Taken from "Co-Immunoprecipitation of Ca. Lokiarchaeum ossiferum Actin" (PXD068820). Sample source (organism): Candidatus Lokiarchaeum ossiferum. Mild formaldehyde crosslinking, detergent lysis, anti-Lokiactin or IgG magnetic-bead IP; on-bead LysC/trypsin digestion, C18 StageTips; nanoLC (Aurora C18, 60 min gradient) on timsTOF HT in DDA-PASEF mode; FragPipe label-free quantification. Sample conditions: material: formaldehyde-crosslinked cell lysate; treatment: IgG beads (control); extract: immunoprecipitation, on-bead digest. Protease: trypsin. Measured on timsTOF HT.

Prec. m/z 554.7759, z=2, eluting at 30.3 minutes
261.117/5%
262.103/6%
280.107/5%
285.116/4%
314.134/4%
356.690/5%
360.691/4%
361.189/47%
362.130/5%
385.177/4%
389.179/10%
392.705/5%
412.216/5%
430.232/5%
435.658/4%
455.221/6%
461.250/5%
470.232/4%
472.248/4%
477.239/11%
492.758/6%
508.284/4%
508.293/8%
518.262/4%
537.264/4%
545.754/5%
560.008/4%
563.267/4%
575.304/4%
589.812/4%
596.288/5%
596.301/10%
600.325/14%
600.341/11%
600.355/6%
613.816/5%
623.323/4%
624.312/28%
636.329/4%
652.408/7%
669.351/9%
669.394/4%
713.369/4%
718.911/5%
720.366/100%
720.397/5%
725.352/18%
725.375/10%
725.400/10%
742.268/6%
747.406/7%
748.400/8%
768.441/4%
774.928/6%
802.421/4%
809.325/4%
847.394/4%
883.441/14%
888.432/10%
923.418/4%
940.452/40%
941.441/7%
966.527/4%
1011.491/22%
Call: PAGYPDGIYR - 0.99
Mods: none
Intensity explained: 42%
Cleavages seen: 6 of 9
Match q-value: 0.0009
Protein: F420-non-reducing hydrogenase vhc subunit A (NEF87_001639, A0ABY6HPB6)
Organism: Candidatus Lokiarchaeum
Neutral mass: 1107.537 Da
Residues the ladder does not order: G7-R10
Annotated peaks: 508.28 = y4 | 623.32 = y5 | 720.37 = y6 | 360.69 = y6++ | 883.44 = y7 | 940.45 = y8 | 1011.49 = y9 | 389.18 = b4 | 923.42 = y8-NH3 | 361.19 = a4